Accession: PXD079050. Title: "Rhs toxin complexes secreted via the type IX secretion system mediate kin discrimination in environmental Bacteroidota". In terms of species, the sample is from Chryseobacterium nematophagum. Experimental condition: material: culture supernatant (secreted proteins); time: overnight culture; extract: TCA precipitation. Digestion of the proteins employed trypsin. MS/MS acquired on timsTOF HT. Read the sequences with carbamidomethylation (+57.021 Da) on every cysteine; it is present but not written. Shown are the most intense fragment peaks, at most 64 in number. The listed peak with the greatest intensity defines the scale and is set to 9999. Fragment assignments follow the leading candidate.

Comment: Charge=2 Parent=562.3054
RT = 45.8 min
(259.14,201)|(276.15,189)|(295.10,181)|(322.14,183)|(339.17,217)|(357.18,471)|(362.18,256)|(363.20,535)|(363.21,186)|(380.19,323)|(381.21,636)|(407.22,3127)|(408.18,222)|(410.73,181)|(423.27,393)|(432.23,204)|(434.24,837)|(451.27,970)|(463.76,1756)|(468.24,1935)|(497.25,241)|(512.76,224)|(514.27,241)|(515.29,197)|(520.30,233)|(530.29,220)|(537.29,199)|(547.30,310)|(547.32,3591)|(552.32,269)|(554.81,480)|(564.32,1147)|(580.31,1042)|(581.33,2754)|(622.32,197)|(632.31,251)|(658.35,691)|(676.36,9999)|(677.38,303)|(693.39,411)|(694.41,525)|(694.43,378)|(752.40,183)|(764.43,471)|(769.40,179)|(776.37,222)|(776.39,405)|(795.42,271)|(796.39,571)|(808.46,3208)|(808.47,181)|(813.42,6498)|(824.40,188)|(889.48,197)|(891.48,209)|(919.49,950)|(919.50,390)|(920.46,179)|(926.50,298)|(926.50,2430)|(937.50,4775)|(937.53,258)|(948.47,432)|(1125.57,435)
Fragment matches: 381.21 y3 | 468.24 y4 | 581.33 y5 | 694.41 y6 | 808.46 y7 | 937.50 y8 | 677.38 y6-NH3 | 919.49 y8-H2O | 920.46 y8-NH3 | 322.14 int SSF | 357.18 int ENI
Match: SVENILSSFK (high)
Modified residues: none
Elemental formula: C50H82N12O17
Monoisotopic mass: 1122.5921 Da
Error: +3.7 ppm
Observed mass: 1122.596 Da